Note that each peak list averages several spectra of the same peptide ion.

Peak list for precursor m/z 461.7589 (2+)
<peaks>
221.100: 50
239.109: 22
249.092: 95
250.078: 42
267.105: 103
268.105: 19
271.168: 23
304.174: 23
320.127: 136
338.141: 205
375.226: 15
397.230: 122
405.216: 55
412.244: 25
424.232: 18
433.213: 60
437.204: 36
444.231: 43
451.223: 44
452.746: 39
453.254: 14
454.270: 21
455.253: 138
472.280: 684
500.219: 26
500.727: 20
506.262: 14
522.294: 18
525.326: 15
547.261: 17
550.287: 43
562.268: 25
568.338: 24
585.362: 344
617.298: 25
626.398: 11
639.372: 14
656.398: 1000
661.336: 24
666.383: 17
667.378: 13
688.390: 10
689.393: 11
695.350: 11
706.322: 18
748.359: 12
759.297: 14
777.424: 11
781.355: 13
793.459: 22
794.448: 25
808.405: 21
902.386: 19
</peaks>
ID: EHAIPSIR (very high, 99%)
Molecular formula: C40H67N13O12
Theoretical neutral mass: 921.5032 Da
Backbone bonds with an ion: 5 of 7
Residues whose order the peaks leave open: S6-R8
Labelled peaks: y6 656.40, y4 472.28, y5 585.36, b3 338.14, y4-NH3 455.25, b3-H2O 320.13, y7²⁺ 397.23, b2 267.11, b2-H2O 249.09, b4-H2O 433.21, b4 451.22, p-H2O²⁺ 452.75, b6-H2O 617.30, y5-NH3 568.34, a2 239.11, y7 793.46, y4-H2O 454.27, b2 13C 268.11, y3 375.23, p-H2O²⁺ 13C 453.25, y6-NH3 639.37

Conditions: The biological material was derived from Zea mays. Fragmentation mode: CID.